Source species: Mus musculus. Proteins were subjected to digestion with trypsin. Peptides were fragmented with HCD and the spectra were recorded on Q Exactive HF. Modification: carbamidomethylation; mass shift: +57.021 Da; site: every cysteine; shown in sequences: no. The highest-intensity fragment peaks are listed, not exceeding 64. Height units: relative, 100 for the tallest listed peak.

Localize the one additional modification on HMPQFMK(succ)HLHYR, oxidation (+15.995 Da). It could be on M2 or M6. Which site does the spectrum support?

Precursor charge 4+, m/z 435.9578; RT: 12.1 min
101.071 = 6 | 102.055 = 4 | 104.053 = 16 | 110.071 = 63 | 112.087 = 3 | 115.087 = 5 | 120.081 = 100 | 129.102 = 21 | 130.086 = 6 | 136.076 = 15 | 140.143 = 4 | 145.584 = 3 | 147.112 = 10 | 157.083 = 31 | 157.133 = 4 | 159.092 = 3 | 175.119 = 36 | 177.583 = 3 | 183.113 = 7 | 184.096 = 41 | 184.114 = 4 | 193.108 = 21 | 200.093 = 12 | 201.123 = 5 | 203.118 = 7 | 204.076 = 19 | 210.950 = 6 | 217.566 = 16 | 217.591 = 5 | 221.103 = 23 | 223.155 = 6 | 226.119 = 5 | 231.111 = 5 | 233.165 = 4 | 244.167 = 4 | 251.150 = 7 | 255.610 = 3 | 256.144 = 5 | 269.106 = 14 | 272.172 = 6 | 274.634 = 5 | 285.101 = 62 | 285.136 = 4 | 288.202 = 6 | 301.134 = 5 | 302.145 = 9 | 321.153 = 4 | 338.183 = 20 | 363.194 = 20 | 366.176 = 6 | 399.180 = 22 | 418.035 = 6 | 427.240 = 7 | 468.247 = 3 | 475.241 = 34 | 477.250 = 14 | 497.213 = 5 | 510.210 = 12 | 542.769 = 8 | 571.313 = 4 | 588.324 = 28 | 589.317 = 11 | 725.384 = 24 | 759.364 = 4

The modification sits at M2, so the peptide is HM(ox)PQFMK(succ)HLHYR. What is seen for b2+ at 285.101, b4+ at 510.210 and y7++ at 542.769 fits M2 and does not fit M6.

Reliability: 0.98
Fragment annotation: 175.119 y1+, 338.183 y2+, 475.241 y3+, 588.324 y4+, 725.384 y5+, 363.194 y5++, 477.250 y6++, 542.769 y7++, 285.101 b2+, 510.210 b4+, 255.610 b4++, 321.153 y2-NH3+, 221.103 b2-CH4SO+, 223.155 HL-CO internal, 226.119 PQ internal, 251.150 HL internal, 366.176 K(succ)H internal, 497.213 MK(succ)H internal, 101.071 imm. Q, 104.053 imm. M, 110.071 imm. H, 112.087 imm. R-NH3, 120.081 imm. F, 136.076 imm. Y